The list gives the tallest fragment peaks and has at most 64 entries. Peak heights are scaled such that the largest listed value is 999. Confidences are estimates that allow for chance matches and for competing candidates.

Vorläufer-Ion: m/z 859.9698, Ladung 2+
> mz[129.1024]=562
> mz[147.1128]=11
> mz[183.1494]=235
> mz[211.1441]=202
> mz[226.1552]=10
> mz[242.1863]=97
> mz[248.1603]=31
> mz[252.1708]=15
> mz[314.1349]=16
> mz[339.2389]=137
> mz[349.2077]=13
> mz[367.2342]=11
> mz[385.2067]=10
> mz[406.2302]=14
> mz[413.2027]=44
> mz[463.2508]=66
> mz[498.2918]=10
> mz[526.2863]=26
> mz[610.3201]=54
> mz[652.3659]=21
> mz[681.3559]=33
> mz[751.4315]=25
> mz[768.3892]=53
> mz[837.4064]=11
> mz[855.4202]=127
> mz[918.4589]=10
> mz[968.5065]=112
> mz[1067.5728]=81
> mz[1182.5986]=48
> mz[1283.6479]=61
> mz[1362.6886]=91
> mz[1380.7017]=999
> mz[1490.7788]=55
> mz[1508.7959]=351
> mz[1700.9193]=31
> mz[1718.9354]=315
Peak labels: y(1) = 147.11, y(2) = 248.16, y(3) = 349.21, y(4) = 406.23, y(5) = 463.25, y(6) = 610.32, y(7) = 681.36, y(8) = 768.39, y(9) = 855.42, y(10) = 968.51, y(11) = 1067.57, y(12) = 1182.60, y(13) = 1283.65, y(14) = 1380.70, y(15) = 1508.80, b(2) = 211.14, b(3) = 339.24, b(6) = 652.37, b(7) = 751.43, y(1)-H2O = 129.10, y(9)-H2O = 837.41, y(14)-H2O = 1362.69, y(15)-H2O = 1490.78, a(2) = 183.15, precursor = 1718.94, internal-KP = 226.16, internal-LK = 242.19, internal-PTD = 314.13, internal-PTDV = 413.20, internal-PTDVL = 526.29
What it could be:
#1 PLKPTDVLSSAFGGTTK (confidence 99%)
Elemental formula: C77H127N19O25
Calculated mass: 1717.9251 Da
Bonds covered: 15 of 16
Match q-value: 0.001

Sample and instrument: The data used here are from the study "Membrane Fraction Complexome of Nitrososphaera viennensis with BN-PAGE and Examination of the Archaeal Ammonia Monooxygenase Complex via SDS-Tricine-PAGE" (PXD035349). The biological source of the sample is Nitrososphaera viennensis EN76. The study characterises the membrane protein complexes of the ammonia-oxidizing archaeon Nitrososphaera viennensis to determine the subunit composition of the ammonia monooxygenase (AMO) complex. Membrane proteins from bioreactor-grown cells were separated by blue native PAGE, and gel bands were analysed by proteomics. The main AMO band was further resolved by SDS-Tricine-PAGE, and an AmoC band was digested with trypsin, chymotrypsin or GluC to distinguish AmoC homologs. The sample: strain: EN76; material: membrane fraction; medium: freshwater medium with ammonium chloride and pyruvate; setting: continuous bioreactor culture; extract: n-dodecyl-beta-D-maltoside solubilised membrane proteins, gel bands. The peptides result from digestion with trypsin. What were the spectra measured on? Q Exactive HF. The peak lists were processed by MaxQuant, which moves fragments of known charge to their 1+ m/z.